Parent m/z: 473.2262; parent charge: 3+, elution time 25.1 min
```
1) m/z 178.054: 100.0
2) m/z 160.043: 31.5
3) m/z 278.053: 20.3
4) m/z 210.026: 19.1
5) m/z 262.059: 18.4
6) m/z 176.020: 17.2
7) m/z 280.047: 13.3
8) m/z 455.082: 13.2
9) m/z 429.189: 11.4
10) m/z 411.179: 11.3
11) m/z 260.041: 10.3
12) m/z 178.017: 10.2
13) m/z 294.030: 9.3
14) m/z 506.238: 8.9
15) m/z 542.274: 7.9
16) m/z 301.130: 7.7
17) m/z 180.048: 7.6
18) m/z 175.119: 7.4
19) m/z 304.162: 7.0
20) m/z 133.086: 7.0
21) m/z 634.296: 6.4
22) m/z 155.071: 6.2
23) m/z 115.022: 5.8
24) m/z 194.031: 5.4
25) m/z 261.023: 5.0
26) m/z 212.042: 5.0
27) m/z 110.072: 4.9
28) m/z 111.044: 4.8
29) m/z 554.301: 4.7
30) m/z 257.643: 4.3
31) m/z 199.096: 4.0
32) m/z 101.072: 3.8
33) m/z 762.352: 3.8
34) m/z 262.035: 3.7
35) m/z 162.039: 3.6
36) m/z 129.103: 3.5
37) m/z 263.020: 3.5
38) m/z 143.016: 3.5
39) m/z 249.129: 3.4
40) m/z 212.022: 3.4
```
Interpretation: HYQINQQW[+15.9949]ER (prob. 90%)
PTMs: oxidation on W8
Elemental formula: C62H88N20O19
Share of listed intensity explained: 19%
Source protein: Fibronectin (FN1, P02751)
Taxon: Homo sapiens
Assigned peaks: y1 +R 175.12 | y2 +E 304.16 | y3 +W[+15.9949] 506.24 | y4 +Q 634.30 | y5 +Q 762.35 | b2 +HY 301.13 | b3 +Q 429.19 | b4 +I 542.27 | b3-H2O 411.18 | imm Q 101.07 | imm H 110.07

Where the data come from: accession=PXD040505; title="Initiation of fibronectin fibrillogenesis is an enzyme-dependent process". Species of origin: Homo sapiens. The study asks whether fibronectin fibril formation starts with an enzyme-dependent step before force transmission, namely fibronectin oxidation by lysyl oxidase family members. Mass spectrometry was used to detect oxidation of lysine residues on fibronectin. The protease here was trypsin. The fragments were produced by HCD.